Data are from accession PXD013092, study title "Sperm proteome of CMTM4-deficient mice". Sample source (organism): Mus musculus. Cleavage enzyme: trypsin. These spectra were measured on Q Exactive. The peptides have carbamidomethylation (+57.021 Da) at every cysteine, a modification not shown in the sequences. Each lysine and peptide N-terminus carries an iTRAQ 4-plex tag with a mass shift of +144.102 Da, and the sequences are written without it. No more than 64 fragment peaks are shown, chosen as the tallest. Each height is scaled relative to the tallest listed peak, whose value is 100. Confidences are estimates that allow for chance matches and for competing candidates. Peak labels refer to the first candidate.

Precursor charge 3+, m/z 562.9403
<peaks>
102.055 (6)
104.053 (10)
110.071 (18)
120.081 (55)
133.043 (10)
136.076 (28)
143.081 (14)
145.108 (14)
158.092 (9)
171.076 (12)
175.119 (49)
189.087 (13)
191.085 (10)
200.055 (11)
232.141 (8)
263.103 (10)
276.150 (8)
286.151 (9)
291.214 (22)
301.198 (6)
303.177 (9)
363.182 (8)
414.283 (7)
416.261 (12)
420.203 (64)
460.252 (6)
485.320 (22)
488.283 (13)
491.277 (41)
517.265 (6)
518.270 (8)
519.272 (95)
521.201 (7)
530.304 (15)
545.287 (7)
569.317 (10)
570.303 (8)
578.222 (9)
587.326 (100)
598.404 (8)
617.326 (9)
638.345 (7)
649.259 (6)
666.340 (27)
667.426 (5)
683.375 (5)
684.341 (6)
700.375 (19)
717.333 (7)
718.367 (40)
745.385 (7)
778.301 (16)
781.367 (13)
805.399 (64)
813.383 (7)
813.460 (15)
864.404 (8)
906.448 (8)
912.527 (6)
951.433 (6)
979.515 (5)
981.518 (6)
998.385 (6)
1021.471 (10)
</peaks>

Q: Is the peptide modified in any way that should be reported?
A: Modified: yes (deamidation on N6).

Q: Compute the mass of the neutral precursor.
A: The m/z less the proton mass (1.00728), all multiplied by 3, is 1685.799 Da.

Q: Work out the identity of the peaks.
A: 175.119 [y1 +R], 303.177 [y2 +Q], 416.261 [y3 +L], 530.304 [y4 +N], 587.326 [y5 +G], 718.367 [y6 +M], 805.399 [y7 +S], 906.448 [y8 +T], 1021.471 [y9 +N(deam)], 232.141 [b1 +S], 363.182 [b2 +M], 420.203 [b3 +G], 519.272 [b4 +V], 666.340 [b5 +F], 781.367 [b6 +N(deam)], 158.092 [y1-NH3], 286.151 [y2-NH3], 570.303 [y5-NH3], 864.404 [b7-H2O], 951.433 [b8-H2O], 491.277 [a4], 638.345 [a5], 171.076 [internal TS-H2O], 189.087 [internal TS], 263.103 [internal FN(deam)], 104.053 [immonium M], 120.081 [immonium F], 145.108 [whole tag]

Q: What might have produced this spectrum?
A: SMGVFN(deam)TSMGNLQR (firm, 99%)

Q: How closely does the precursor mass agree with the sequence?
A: Against the calculated m/z of 562.9402, the error is +0.2 ppm.